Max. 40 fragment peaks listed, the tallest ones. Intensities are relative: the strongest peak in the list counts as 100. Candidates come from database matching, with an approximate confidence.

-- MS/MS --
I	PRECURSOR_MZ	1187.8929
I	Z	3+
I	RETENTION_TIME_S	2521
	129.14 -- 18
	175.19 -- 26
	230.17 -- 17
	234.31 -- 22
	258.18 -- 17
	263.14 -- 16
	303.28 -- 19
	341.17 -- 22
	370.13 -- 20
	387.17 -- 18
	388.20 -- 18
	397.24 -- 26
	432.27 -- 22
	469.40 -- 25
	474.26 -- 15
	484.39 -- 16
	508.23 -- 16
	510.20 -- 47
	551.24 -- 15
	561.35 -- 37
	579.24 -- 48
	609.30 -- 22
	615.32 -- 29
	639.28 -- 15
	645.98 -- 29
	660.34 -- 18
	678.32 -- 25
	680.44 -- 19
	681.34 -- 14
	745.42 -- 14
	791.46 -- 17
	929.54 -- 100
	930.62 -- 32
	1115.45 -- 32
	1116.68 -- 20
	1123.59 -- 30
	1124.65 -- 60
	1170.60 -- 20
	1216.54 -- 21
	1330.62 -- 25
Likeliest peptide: KSATVKPGAVGAGEFVSPC(cam)ESGDNTGEPSALEEQR (90%)
PTMs: carbamidomethylation on C19 | Measured neutral mass: 3560.657 Da
Peak assignments: y1 (175.19) | y2 (303.28) | b4-H2O (370.13) | b4 (388.20) | y3 (432.27) | b5-H2O (469.40) | y4 (561.35) | b6 (615.32) | y6 (745.42) | y8 (929.54) | y8+i (930.62) | y10 (1115.45) | b13 (1124.65) | y11 (1216.54) | y12 (1330.62)

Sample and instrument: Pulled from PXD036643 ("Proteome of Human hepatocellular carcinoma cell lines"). The sample originates from Homo sapiens. Sample details: run type: fraction series; strain: HCCLM3; material: cultured cells; health: hepatocellular carcinoma; medium: DMEM with 10% fetal bovine serum; extract: whole-cell lysate tryptic peptides, high-pH reversed-phase fractionated; fraction: 3. Digestion: trypsin. The instrument was Q Exactive HF, and the fragmentation method was HCD. Low-resolution MS/MS; allow 0.5 m/z on fragment masses.